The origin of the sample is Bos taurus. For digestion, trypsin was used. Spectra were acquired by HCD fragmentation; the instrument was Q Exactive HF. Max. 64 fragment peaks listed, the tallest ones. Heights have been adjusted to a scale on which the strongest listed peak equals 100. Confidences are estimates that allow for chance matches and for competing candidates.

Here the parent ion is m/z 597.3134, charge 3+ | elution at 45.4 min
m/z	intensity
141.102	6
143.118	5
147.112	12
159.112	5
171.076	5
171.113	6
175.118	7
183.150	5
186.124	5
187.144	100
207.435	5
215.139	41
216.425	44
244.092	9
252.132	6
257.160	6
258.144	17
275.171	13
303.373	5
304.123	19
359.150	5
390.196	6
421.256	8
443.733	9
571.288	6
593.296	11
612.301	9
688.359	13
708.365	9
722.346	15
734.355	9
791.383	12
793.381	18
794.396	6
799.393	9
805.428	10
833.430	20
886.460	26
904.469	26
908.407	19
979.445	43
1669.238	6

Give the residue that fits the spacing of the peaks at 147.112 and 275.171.
Gap 128.059: glutamine (Q), residue mass 128.059.

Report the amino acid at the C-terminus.
It is lysine (K).

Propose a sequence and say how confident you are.
IWRDYVAPTANLDQK
Assignment confidence: secure
Other contenders: none in contention

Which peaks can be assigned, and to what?
ion	m/z
y1	147.11
y2	275.17
y3	390.20
y6	688.36
y8	886.46
y8 2+	443.73
b5	734.36
b6	833.43
b7	904.47
y2-H2O	257.16
y2-NH3	258.14
a6	805.43

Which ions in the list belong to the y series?
y1, y2, y3, y6 and y8.